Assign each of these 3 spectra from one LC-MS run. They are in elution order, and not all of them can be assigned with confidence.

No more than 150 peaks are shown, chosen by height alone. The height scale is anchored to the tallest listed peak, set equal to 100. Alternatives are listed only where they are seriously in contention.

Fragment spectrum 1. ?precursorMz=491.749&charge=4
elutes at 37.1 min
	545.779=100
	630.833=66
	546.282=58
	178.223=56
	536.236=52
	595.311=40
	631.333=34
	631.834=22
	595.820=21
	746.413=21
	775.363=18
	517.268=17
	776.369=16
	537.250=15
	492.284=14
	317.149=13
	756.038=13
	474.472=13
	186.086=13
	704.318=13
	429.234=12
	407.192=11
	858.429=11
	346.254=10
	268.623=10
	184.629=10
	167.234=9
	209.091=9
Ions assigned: y9^2 545.779, y11^2 630.833, y9^2 isotope 546.282, b4 536.236, y10^2 595.311, y11^2 isotope 631.333, y11^2 2nd isotope 631.834, y6 746.413, b7 775.363, b7 isotope 776.369, b10-17^2 537.250, b5^2 317.149, int(QG) 186.086, b6 704.318, y7-17^2 429.234, b3 407.192, b4^2 268.623
Match: DKYEPAAVSEQGDKK(gg)GK
Match probability: 0.45
Close rivals: DKYEPAAVSEQGDK(gg)KGK 0.45; anything else 0.10
Protein: Sodium/potassium-transporting ATPase subunit alpha-1 (ATP1A1, P05023)
Organism: Homo sapiens
Measured neutral mass: 1962.967 Da

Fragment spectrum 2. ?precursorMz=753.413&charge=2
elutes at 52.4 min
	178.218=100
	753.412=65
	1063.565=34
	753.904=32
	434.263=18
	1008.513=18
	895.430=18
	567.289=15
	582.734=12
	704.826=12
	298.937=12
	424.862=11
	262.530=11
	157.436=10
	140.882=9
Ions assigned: precursor^2 753.412, y10 1063.565, y4 434.263
Match: K(gg)SITNSDIVSISK
Match probability: 0.60
Close rivals: anything else 0.40
Measured neutral mass: 1504.811 Da

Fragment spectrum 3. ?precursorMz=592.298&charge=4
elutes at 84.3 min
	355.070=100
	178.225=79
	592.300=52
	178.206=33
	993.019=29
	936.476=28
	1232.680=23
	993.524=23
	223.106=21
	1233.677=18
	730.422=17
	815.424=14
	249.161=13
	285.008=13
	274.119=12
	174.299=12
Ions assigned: precursor^4 592.300, y15^2 993.019, y14^2 936.476, y9 1232.680, y15^2 isotope 993.524, y9 isotope 1233.677, y12^2 815.424
Match: MSYLELMEHPFFTLHK(gg)TK
Match probability: 0.50
Close rivals: MSYLELMEHPFFTLHKTK(gg) 0.05; anything else 0.45
Measured neutral mass: 2365.163 Da

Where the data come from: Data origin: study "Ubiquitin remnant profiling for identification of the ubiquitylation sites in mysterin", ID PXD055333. The sample analysed here came from Homo sapiens. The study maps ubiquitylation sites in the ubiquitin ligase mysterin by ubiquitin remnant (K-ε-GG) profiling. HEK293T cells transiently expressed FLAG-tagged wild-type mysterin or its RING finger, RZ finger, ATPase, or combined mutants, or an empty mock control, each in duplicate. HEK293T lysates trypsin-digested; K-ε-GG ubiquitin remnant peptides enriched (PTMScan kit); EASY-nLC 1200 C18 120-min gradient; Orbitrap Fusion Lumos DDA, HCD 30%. Experimental condition: strain: HEK293T; material: cells; extract: K-ε-GG ubiquitin remnant peptide enrichment. Enzyme used for proteolysis: trypsin. Setup: Orbitrap Fusion Lumos, HCD.